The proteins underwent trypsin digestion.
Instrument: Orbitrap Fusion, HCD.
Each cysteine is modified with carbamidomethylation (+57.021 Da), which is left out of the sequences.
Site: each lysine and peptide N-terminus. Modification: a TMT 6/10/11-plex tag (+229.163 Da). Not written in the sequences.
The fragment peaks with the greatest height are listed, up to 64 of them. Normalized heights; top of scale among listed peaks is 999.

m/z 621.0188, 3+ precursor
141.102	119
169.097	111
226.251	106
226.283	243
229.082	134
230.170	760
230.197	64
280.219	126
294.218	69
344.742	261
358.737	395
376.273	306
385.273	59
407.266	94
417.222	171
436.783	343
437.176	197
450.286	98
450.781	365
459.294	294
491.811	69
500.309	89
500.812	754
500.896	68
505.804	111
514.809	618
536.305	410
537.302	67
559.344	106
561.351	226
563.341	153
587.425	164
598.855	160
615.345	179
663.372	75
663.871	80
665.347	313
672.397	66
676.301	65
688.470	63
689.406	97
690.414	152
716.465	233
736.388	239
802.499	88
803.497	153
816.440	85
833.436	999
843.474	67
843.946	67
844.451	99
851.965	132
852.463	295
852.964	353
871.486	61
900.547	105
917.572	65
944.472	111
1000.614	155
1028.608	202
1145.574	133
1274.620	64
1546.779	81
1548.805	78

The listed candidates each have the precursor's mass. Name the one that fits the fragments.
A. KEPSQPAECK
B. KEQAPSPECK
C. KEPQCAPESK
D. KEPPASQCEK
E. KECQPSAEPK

A fits best. Match counts for b and y ions: 20 for A, 11 for B, 9 for C, 10 for D and 7 for E.

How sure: near certain, 99%
Assigned peaks: y5 = 833.436, intact tag = 230.170, b5^2+ = 514.809, y2 = 536.305, b2^2+ = 358.737, b4^2+ = 450.781, y3 = 665.347, y1 = 376.273, y4 = 736.388, b2 = 716.465, b5 = 1028.608, parent-NH3^3+ = 615.345, y5^2+ = 417.222, b1 = 587.425, b7^2+ = 598.855, a5 = 1000.614, b6^2+ = 563.341, y8 = 1145.574, int(PA-CO) = 141.102, b5-H2O^2+ = 505.804, y6-NH3 = 944.472, int(PA) = 169.097, b4 = 900.547, b3^2+ = 407.266, b8^2+ iso1 = 663.871, b8^2+ = 663.372, b1^2+ = 294.218, y9 = 1274.620, a2 = 688.470